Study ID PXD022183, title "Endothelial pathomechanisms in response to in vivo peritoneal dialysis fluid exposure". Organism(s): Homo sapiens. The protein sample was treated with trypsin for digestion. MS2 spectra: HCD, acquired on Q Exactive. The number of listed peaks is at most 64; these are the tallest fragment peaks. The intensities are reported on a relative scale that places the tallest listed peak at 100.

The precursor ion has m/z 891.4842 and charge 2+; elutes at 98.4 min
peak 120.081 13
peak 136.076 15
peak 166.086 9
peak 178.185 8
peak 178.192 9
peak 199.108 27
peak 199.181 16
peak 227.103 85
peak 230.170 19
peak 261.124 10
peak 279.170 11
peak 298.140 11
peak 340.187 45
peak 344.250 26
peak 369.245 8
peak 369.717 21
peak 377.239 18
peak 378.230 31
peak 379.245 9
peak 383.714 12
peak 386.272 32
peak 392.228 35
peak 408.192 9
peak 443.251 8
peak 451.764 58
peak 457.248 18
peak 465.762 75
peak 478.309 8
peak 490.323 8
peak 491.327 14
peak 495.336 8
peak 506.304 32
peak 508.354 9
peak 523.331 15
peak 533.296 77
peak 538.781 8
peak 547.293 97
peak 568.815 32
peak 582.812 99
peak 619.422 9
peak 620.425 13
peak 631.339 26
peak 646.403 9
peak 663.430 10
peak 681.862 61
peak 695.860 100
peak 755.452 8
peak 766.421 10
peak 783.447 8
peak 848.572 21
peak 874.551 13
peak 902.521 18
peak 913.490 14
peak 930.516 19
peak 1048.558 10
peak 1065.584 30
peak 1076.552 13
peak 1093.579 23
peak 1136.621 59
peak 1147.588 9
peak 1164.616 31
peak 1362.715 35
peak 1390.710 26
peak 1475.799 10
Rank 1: [+229.1629]-RHPYFYAPELLF (prob. 99%)
Chemical formula: C86[13C]4H125N18[15N]O19 | Theoretical neutral mass: 1780.9504 Da | Precursor error: +2.0 ppm | Share of listed intensity explained: 52% | Cleavages seen: 10 of 11 | Protein: Albumin (ALB, P02768) | Measured neutral mass: 1780.954 Da | Peptide ends: one end was not made by the enzyme
Assigned peaks: 166.086: y_1 +F, 279.170: y_2 +L, 386.272: b_1 +[+229.1629]-R, 523.331: b_2 +H, 783.447: b_4 +PY, 930.516: b_5 +F, 1093.579: b_6 +Y, 547.293: b_6^2, 1164.616: b_7 +A, 582.812: b_7^2, 631.339: b_8^2 +P, 1390.710: b_9 +E, 695.860: b_9^2, 506.304: b_2-NH3, 766.421: b_4-NH3, 913.490: b_5-NH3, 1076.552: b_6-NH3, 538.781: b_6-NH3^2, 1147.588: b_7-NH3, 495.336: a_2, 755.452: a_4, 902.521: a_5, 1065.584: a_6, 1136.621: a_7, 1362.715: a_9, 298.140: int. APE, 340.187: int. PEL, 408.192: int. PYF, 120.081: F immonium, 136.076: Y immonium, 230.170: whole tag